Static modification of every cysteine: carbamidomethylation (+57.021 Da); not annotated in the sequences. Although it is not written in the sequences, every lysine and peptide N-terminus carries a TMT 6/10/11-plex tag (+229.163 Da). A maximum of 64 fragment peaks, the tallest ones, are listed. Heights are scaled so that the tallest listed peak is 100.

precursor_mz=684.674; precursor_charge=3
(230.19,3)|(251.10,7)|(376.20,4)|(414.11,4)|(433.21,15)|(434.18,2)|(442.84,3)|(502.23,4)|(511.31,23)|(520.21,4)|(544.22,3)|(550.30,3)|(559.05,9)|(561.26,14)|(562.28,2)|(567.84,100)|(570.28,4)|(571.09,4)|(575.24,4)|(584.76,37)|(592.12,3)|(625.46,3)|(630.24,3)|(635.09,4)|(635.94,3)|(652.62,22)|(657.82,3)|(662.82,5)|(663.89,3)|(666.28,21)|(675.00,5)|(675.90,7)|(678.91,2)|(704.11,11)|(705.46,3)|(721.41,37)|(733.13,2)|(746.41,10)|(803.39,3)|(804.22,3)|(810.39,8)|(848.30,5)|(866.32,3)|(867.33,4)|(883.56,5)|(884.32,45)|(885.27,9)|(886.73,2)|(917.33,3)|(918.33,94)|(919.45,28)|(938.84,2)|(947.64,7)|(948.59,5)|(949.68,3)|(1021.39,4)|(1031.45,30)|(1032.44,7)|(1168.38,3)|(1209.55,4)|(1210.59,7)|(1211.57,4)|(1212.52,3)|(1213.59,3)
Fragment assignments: {"y1 +K": 376.20, "y2 +G": 433.21, "y3 +Q": 561.26, "y4 +C": 721.41, "y5 +Y": 884.32, "y6 +H": 1021.39, "y6²⁺": 511.31, "y7²⁺ +I": 567.84, "y8²⁺ +D": 625.46, "y9²⁺ +V": 675.00, "b3 +SEE": 575.24, "b4 +E": 704.11, "b5 +V": 803.39, "b6 +D": 918.33, "b7 +I": 1031.45, "b8²⁺ +H": 584.76, "b10²⁺ +YC": 746.41, "b11²⁺ +Q": 810.39, "y3-NH3": 544.22, "y5-H2O": 866.32, "y5-NH3": 867.33, "y2 iso1": 434.18, "y3 iso1": 562.28, "y5 iso1": 885.27, "b6 iso1": 919.45, "b7 iso1": 1032.44}
Top hit: SEEEVDIHYCQGK
Probability correct: 99%
Molecular formula: C82[13C]8H140N20[15N]2O30S | Calculated mass: 2051.0036 Da | Matched intensity: 73% | Residues the ladder does not order: S1-E3

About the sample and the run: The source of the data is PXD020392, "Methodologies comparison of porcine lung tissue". The specimen is from Sus scrofa domesticus. Recorded for this sample: material: lung tissue; tmt mix: control and hydrogen sulfide inhalation lung samples; fraction: fraction 4. The proteins had been digested by trypsin. For these measurements the instrument was Orbitrap Fusion Lumos and fragmentation was done by CID. Low-resolution MS/MS; allow 0.5 m/z on fragment masses.